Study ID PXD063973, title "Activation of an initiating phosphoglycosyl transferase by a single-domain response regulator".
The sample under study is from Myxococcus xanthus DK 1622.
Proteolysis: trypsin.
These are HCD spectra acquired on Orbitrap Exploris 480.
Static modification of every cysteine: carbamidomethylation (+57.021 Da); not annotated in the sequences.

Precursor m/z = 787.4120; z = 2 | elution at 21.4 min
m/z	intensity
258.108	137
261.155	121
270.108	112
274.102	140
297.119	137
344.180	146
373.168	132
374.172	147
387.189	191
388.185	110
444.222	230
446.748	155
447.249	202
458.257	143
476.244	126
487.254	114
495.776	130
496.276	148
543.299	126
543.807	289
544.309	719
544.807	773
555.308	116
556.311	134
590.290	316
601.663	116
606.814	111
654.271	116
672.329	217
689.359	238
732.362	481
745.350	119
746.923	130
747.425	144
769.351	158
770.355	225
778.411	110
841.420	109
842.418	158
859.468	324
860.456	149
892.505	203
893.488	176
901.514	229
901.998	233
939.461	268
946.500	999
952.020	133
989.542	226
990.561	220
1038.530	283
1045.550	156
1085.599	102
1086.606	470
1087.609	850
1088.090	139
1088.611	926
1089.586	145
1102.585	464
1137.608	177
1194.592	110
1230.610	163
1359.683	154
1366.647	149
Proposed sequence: TLEQGVSGLVNSQGGK
P(correct): 99%
Modified residues: none | Molecular formula: C65H112N20O25 | Bonds covered: 10 of 15 | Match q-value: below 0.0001
Fragment annotation: {"y3": 261.155, "b3": 344.180, "y5": 476.244, "y6": 590.290, "y13-H2O^2+": 606.814, "y7-NH3": 672.329, "y7": 689.359, "precursor-H2O^2+": 778.411, "y9": 859.468, "y10": 946.500, "y11": 1045.550, "y12": 1102.585, "y14": 1359.683}